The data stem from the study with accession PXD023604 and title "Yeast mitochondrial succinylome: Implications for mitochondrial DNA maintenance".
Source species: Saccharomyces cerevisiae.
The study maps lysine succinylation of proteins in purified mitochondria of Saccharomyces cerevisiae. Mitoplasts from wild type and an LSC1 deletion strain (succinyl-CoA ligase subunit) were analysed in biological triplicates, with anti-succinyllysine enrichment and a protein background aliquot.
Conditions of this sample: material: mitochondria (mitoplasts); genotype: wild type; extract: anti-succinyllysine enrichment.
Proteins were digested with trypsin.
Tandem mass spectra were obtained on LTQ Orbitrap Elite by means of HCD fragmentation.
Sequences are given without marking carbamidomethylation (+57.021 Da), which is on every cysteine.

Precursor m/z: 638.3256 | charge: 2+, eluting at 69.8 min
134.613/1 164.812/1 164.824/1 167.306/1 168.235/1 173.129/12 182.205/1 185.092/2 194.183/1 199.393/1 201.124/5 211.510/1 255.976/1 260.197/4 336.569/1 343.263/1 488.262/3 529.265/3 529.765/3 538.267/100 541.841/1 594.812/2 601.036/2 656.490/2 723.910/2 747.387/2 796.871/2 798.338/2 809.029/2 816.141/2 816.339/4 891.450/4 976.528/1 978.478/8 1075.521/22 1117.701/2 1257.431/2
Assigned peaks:
- y10^2+, 538.267
- y10, 1075.521
- a2, 173.129
- y9, 978.478
- b2, 201.124
- y2, 260.197
- y8, 891.450
- b6, 529.265
- PS internal, 185.092
- y11^2+, 594.812
- y6, 747.387
Best candidate: SLPSGSSK(+100.02)GDLK
Certainty: strong
Modifications: succinylation on K8
Chemical formula: C53H90N14O22
Monoisotopic mass: 1274.6354 Da
Error: +1.0 ppm
Matched intensity: 79%
Bonds covered: 6 of 11
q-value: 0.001
From protein: Enoyl-[acyl-carrier-protein] reductase, mitochondrial (ETR1, P38071)
Protein positions: 102-113
Stretches of unproven order: G5-S6, S7-D10, L11-K12